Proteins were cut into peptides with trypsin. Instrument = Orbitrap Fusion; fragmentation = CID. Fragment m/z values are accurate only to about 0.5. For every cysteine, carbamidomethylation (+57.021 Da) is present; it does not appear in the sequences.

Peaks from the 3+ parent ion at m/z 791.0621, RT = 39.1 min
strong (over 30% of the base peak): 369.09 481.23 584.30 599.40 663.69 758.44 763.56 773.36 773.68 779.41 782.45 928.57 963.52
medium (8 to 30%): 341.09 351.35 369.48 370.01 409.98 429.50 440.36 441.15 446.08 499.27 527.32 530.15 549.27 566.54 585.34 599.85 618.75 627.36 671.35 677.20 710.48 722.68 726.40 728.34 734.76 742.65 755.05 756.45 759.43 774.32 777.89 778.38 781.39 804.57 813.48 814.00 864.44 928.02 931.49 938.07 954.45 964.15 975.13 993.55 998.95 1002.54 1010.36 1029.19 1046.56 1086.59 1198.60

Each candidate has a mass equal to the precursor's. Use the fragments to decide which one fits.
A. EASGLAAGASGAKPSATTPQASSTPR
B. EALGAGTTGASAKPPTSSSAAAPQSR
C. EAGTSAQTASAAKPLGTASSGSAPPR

EAGTSAQTASAAKPLGTASSGSAPPR, candidate C.

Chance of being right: 99%
Assigned peaks: y3 (369.09); y4 (440.36); y5 (527.32); y6 (584.30); y7 (671.35); y8 (758.44); y13^2 (599.40); y14^2 (663.69); y16^2 (734.76); y17^2 (777.89); y18^2 (813.48); y20^2 (928.02); y21^2 (963.52); b5 (446.08); b12 (1046.56); y3-18 (351.35); b6-18 (499.27); b8-18 (728.34); b7-18 or b14-18^2 (627.36); y6 iso1 (585.34); y8 iso1 (759.43)